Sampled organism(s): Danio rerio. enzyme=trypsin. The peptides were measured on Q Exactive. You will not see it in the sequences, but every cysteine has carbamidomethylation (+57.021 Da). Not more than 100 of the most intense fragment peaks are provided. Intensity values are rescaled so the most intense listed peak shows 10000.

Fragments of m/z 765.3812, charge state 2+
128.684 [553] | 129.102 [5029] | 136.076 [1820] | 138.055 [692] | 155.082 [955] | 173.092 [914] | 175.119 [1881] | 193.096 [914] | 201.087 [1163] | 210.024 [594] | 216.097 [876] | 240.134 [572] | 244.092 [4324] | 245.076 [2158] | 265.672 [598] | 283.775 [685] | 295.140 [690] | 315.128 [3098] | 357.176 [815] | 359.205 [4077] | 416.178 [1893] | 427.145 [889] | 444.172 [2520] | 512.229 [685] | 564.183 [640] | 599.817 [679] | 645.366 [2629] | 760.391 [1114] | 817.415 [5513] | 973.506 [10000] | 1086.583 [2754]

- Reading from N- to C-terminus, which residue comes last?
  Arginine (R).

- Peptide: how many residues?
  Number of residues: 15.

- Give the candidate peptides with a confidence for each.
  AENEIGVGDASKPSR [confident, 99%]

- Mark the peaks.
  173.092 → a2
175.119 → y1
201.087 → b2
216.097 → internal EN-28
244.092 → internal EN
315.128 → b3
357.176 → internal NEI
359.205 → y3
416.178 → a4
427.145 → b4-17
444.172 → b4
645.366 → y6
760.391 → y7
817.415 → y8
973.506 → y10
1086.583 → y11

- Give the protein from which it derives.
  Titin isoform X1 (ttn.1, A0AC58GHJ4), residues 12752 to 12766.